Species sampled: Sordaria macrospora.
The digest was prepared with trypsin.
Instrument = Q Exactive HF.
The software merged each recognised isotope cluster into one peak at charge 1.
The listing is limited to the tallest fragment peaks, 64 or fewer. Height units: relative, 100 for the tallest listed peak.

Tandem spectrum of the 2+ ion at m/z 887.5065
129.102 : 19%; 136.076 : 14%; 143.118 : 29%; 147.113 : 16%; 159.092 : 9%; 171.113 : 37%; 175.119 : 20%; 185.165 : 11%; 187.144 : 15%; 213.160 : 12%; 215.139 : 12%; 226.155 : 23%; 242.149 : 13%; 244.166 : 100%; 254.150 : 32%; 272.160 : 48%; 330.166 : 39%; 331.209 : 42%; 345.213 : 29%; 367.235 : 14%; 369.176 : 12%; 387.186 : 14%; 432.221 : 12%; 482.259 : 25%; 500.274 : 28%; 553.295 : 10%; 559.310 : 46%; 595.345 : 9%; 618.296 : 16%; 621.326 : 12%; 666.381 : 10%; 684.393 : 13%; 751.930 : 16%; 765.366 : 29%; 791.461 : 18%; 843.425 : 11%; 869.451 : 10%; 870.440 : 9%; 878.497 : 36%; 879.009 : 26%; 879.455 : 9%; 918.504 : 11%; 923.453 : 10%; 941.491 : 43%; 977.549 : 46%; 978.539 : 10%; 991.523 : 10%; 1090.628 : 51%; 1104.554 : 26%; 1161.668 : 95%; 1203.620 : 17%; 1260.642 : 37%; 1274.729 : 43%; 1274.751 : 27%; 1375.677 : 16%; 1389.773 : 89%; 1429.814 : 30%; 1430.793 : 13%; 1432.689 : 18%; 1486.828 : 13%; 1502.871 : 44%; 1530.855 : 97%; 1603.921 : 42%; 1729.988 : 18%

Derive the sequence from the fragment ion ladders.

For precursor m/z 887.5065 and charge 2+: neutral mass 1772.998 Da.

y ions read from the C-terminal end; the starting point is water plus a proton (19.018):
y1 147.113: +128.095 = K
y2 244.166: +97.053 = P
y3 345.213: +101.047 = T
y5 621.326: +276.113 = a gap (could be E + F, in either order)
y6 791.461: +170.135 = K(+42.05)
y7 977.549: +186.088 = W
y8 1090.628: +113.079 = L/I
y9 1161.668: +71.040 = A
y10 1274.751: +113.083 = L/I
y11 1389.773: +115.022 = D
y12 1502.871: +113.098 = L/I
y13 1603.921: +101.050 = T
End of the y ladder to MH+: 170.08 = a gap, not read here

The b ladder begins at 1.007 (a proton) and is read from the N-terminus:
b2 171.113: +170.106 = a gap (could be A + V, or G + L/I, in either order)
b3 272.160: +101.047 = T
b5 500.274: +228.114 = a gap (could be D + L/I, or E + V, in either order)
b7 684.393: +184.119 = a gap (could be A + L/I, in either order)
b(n) 1429.814: +745.421 = a gap, not read here
b(n) 1530.855: +101.041 = T
The gap from the last b ion to the whole peptide (MH+, less water) is 225.14, which corresponds to a gap (could be K + P, in either order)

Together the steps give [170.106 Da]TLDLALWK(me3)[276.113 Da]TPK, with each open stretch written as its mass. Mass does not tell L from I, so L stands for either.

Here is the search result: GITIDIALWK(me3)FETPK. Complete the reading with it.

170.106 Da is GI, whose residues add up to 170.106.
276.113 Da is FE, whose residues add up to 276.111.
Peptide mass: 1773.008 Da (calculated).

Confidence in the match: 0.90
Annotation: 147.113 y1, 244.166 y2, 345.213 y3, 621.326 y5, 791.461 y6, 977.549 y7, 1090.628 y8, 1161.668 y9, 1274.751 y10, 1389.773 y11, 1502.871 y12, 751.930 y12(2+), 1603.921 y13, 171.113 b2, 272.160 b3, 500.274 b5, 684.393 b7, 1429.814 b12, 1530.855 b13, 129.102 y1-H2O, 226.155 y2-H2O, 254.150 b3-H2O, 367.235 b4-H2O, 482.259 b5-H2O, 595.345 b6-H2O, 666.381 b7-H2O, 143.118 a2, 878.497 p-H2O(2+), 879.009 p-NH3(2+), 187.144 IT-CO internal, 215.139 IT internal, 330.166 TID internal, 159.092 immonium W